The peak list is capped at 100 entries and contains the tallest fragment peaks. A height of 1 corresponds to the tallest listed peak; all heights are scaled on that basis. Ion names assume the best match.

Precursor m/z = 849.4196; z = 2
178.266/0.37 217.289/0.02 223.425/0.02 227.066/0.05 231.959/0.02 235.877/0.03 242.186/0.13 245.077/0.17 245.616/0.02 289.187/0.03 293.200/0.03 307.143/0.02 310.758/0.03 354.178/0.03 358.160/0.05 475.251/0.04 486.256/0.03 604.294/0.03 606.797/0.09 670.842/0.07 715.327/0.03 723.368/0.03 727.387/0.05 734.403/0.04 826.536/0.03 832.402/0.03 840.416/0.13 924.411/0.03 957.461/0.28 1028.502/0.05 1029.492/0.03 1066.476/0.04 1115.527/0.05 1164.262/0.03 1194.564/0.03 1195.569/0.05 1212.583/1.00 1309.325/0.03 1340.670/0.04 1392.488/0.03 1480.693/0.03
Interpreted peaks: 1212.583 = y12, 957.461 = y9, 245.077 = b2, 242.186 = int. LK, 840.416 = p-18^2+, 606.797 = y12^2+, 670.842 = y13^2+, 1115.527 = y11, 358.160 = b3, 1195.569 = y12-17, 227.066 = b2-18, 727.387 = y14^2+, 1028.502 = y10, 1340.670 = y13, 475.251 = y5, 1194.564 = y12-18, 715.327 = y7-17, 1480.693 = b14, 354.178 = int. PQQ, 486.256 = b4, 289.187 = y3, 723.368 = b7-18, 604.294 = y6
Peptide candidates: {"EDLKPSAPQQEGEAAK": "99%"}
Formula: C71H116N20O28
Theoretical neutral mass: 1696.8268 Da
Precursor error: -1.3 ppm
Bonds covered: 10 of 15
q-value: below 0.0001
Measured neutral mass: 1696.825 Da
Order not shown by the fragments: E1-D2, P8-Q10, G12-E13, A15-K16

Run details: Sample details: organism: Papio (baboon). The sample was digested using trypsin. Spectra from Orbitrap Fusion Lumos, fragmentation method HCD.